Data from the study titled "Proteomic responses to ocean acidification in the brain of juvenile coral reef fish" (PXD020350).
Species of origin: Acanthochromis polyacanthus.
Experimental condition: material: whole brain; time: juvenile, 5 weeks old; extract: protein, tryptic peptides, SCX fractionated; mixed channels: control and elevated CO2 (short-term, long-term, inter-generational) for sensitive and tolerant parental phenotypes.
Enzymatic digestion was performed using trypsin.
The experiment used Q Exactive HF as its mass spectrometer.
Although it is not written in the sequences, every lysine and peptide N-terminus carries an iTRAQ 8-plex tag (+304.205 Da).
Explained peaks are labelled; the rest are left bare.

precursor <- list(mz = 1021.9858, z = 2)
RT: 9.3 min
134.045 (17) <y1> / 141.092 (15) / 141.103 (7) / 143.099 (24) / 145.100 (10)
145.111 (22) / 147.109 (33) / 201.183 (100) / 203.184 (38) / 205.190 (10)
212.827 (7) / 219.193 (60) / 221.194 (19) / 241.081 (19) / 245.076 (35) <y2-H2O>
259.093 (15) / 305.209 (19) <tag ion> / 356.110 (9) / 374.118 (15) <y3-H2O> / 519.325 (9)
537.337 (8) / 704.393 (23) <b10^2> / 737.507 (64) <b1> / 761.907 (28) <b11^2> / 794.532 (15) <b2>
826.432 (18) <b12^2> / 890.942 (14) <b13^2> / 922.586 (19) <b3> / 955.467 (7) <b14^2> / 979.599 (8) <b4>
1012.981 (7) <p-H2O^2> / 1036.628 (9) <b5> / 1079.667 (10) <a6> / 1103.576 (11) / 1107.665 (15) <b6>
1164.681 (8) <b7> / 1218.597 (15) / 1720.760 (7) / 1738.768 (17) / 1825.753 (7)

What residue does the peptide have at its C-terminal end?
The residue is aspartate (D).

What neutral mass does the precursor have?
2041.957 Da; that is (m/z − 1.00728) times 2.

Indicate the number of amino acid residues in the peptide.
Its length is 15 residues.

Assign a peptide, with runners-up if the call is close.
- KGQGGAGGADDEEED (prob. 99%)